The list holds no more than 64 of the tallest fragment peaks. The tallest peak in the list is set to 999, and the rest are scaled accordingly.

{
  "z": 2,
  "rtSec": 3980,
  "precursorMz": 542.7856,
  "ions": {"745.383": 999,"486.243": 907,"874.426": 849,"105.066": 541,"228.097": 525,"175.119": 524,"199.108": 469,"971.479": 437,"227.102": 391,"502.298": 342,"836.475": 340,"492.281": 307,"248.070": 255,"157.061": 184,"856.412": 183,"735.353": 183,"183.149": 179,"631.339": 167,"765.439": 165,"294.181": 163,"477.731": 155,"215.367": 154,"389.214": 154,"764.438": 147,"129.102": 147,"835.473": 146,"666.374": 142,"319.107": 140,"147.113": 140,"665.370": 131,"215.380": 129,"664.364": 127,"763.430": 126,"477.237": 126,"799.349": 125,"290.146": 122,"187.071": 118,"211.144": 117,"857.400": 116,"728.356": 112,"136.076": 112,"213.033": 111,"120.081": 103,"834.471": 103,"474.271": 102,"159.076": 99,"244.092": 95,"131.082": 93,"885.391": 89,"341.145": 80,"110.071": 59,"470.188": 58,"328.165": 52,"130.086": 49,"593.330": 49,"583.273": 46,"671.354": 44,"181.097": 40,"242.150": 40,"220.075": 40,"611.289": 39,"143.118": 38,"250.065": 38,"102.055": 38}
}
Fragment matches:
y1 +R 175.12
y2 +D 290.15
y3 +V 389.21
y4 +L 502.30
y5 +E 631.34
y6 +N 745.38
y7 +E 874.43
y8 +P 971.48
y8²⁺ 486.24
b2 +LP 211.14
b5 +ENE 583.27
y6-NH3 728.36
y7-H2O 856.41
y7-NH3 857.40
y8-H2O²⁺ 477.24
y8-NH3²⁺ 477.73
a2 183.15
PE-CO internal 199.11
PE internal 227.10
EN internal 244.09
PEN internal 341.15
PENE internal 470.19
immonium E 102.06
Sequence: LPENELVDR
Estimated confidence: highly likely, 90%
Alternative assignments: LPEDQLVDR - less likely, 10%
Different peptides fit this precursor.
Modified residues: none | Elemental formula: C46H77N13O17 | Error: +0.6 ppm | Matched intensity: 54% | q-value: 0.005

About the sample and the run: Sample details: organism: microbial mat metagenome (Epsilon- and Gammaproteobacteria); material: filamentous microbial biofilm; setting: shallow-water marine gas vent, about 3 m depth; extract: total protein, Laemmli buffer and urea, in-gel trypsin digest; method: label-free nanoLC-MS/MS, C18, Q Exactive HF, data-dependent acquisition. Proteins were subjected to digestion with trypsin.